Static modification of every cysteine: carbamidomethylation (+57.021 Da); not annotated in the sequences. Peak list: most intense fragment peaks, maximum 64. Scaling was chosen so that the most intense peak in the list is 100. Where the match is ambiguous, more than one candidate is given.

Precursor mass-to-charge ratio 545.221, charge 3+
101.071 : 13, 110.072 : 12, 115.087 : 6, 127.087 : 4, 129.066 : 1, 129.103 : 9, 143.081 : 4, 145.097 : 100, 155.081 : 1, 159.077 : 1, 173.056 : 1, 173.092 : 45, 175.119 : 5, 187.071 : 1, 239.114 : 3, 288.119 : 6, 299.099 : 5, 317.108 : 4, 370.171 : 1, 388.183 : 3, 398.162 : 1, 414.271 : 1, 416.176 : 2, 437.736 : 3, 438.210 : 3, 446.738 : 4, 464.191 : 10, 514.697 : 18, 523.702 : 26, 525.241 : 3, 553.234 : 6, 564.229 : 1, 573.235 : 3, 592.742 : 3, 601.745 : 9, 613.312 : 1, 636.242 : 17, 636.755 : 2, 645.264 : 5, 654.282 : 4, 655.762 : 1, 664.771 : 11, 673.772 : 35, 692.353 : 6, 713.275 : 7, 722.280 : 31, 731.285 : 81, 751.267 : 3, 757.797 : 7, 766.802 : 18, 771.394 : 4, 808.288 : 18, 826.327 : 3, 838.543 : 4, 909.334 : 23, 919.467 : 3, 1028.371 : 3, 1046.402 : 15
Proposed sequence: TADGSGVHTGDGDCER
ID confidence: firm, 99%
PTMs: only the fixed ones | Monoisotopic mass: 1632.6434 Da | Backbone bonds with an ion: 13 of 15 | From protein: Uncharacterized protein (BN1205_096700, A0A125YS48) | Protein positions: 721-736 | Organism: Toxoplasma gondii
Labelled peaks: 175.119: y1 | 464.191: y3 | 636.242: y5 | 751.267: y6 | 808.288: y7 | 909.334: y8 | 1046.402: y9 | 523.702: y9^2+ | 573.235: y10^2+ | 601.745: y11^2+ | 645.264: y12^2+ | 673.772: y13^2+ | 731.285: y14^2+ | 766.802: y15^2+ | 173.092: b2 | 288.119: b3 | 514.697: y9-18^2+ | 564.229: y10-18^2+ | 592.742: y11-18^2+ | 636.755: y12-17^2+ | 664.771: y13-18^2+ | 722.280: y14-18^2+ | 757.797: y15-18^2+ | 155.081: b2-18 | 145.097: a2 | 159.077: internal-TG | 173.056: internal-DG | 187.071: internal-AD | 239.114: internal-HT | 317.108: internal-DGSG | 110.072: imm(H)

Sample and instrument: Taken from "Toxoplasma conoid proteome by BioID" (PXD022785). The sample comes from Toxoplasma gondii RH. Sample details: strain: RH Δku80 TATi; material: tachyzoites; treatment: biotin; dose: 150 µM; time: 24 h; medium: ED1 medium in human foreskin fibroblasts; extract: streptavidin pulldown. Protease for the digest: trypsin. Spectra were acquired on Q Exactive.